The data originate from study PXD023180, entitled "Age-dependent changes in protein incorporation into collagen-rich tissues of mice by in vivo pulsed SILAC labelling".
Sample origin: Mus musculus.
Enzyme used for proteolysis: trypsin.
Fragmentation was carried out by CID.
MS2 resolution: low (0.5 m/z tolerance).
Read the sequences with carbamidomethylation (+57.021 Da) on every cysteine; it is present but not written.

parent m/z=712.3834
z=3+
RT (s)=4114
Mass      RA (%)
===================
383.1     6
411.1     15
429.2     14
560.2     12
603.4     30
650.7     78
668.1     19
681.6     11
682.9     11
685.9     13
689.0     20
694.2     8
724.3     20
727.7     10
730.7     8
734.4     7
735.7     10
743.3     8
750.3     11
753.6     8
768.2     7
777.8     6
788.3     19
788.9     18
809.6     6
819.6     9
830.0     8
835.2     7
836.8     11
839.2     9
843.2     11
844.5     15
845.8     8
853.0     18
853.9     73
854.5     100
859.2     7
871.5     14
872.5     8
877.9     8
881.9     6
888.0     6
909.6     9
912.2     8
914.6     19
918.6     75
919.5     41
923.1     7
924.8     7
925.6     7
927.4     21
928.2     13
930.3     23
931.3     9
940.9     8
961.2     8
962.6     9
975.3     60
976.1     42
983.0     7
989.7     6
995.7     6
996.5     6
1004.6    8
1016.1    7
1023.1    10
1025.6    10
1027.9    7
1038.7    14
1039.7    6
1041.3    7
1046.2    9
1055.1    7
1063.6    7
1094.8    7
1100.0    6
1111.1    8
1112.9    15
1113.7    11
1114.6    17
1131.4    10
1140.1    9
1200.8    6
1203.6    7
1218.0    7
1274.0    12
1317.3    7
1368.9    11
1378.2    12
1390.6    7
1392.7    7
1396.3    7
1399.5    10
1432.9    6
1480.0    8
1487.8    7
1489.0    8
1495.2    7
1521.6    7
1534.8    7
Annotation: 411.1: b4-H2O or y3-H2O; 429.2: y3 or b4; 560.2: b5; 603.4: y10^2+; 650.7: y16^3+; 668.1: y11^2+; 724.3: y12^2+ or y6-H2O; 788.3: y13^2+; 853.9: y14^2+ or b15^2+; 871.5: y7; 872.5: y7 iso1; 909.6: y15-H2O^2+; 918.6: y15^2+; 930.3: b8; 931.3: b8 iso1; 975.3: y16^2+
Peptide: ADLEMQIESLK(+6)EELAYLK(+6) (confidence 0.99)
Monoisotopic mass: 2134.1270 Da | Precursor error: +0.6 ppm | Cleavages seen: 6 of 17 | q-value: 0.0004 | Neutral mass: 2134.128 Da | Stretches of unproven order: A1-D2, E4-M5, Q6-I7, S9-K11, E12-K18